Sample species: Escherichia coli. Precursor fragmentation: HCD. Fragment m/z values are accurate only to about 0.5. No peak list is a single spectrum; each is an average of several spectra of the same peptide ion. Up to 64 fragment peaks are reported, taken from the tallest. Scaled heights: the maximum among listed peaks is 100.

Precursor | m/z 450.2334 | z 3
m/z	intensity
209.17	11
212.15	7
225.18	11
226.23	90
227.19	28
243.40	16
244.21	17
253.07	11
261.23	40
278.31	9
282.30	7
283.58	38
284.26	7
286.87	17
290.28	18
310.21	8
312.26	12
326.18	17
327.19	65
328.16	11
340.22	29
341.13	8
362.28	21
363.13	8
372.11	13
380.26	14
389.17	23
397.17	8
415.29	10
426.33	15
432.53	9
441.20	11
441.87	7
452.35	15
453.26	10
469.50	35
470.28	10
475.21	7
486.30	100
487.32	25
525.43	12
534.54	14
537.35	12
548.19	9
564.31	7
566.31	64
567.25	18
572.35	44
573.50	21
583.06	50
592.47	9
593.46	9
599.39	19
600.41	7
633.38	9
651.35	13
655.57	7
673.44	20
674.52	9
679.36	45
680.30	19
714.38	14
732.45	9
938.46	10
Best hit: ALPESHDIPQNK 0.99
Molecular formula: C58H93N17O20 | Calculated monoisotopic mass: 1347.6783 Da | Matched intensity: 29% | Cleavages seen: 9 of 11 | From protein: Enterobactin synthase component B (entB, P0ADI4)
Ion assignments:
261.23: y2
282.30: b3
389.17: y3
426.33: y7++
432.53: b8++
469.50: y8++
486.30: y4
487.32: y4 iso1
534.54: y9++
583.06: y10++
599.39: y5
600.41: y5 iso1
714.38: y6
938.46: y8